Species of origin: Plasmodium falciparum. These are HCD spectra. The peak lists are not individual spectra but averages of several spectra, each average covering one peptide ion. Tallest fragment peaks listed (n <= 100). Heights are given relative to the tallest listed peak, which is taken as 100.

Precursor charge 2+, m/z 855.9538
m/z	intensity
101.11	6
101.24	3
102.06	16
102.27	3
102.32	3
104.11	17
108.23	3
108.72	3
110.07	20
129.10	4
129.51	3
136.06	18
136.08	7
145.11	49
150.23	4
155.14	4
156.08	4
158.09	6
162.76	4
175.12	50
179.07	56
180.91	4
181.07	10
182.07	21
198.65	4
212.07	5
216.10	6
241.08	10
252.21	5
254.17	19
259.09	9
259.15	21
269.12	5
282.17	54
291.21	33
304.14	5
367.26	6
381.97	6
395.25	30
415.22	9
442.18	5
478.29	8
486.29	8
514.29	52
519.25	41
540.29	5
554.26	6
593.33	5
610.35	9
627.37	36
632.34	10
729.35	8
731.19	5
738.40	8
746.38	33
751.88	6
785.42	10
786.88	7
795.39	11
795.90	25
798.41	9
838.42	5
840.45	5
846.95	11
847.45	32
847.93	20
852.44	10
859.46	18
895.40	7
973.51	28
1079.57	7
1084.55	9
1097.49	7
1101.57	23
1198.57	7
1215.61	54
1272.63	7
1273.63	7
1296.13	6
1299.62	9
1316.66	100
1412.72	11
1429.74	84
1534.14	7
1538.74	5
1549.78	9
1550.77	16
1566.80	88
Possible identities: {"(itraq4)-HLTNQNINISQER": 0.99}
Modified residues: an iTRAQ 4-plex tag on the N-terminus | Elemental formula: C68[13C]3H119N24[15N]O24 | Theoretical neutral mass: 1709.8931 Da | Share of listed intensity explained: 55% | Stretches of unproven order: S10-E12
Marked peaks: 102.06 imm. E, 110.07 imm. H, 145.11 whole tag, 158.09 y1-NH3, 175.12 y1, 216.10 internal TN, 254.17 a1, 282.17 b1, 367.26 a2, 395.25 b2, 478.29 b3-H2O, 519.25 y4, 540.29 b8++, 610.35 b4, 632.34 y5, 729.35 y6-NH3, 738.40 b5, 746.38 y6, 846.95 p-H2O++, 847.45 p-NH3++, 847.93 p-NH3++ isotope, 852.44 b6, 859.46 y7, 973.51 y8, 1079.57 b8, 1084.55 y9-NH3, 1101.57 y9, 1215.61 y10, 1299.62 y11-NH3, 1316.66 y11, 1412.72 y12-NH3, 1429.74 y12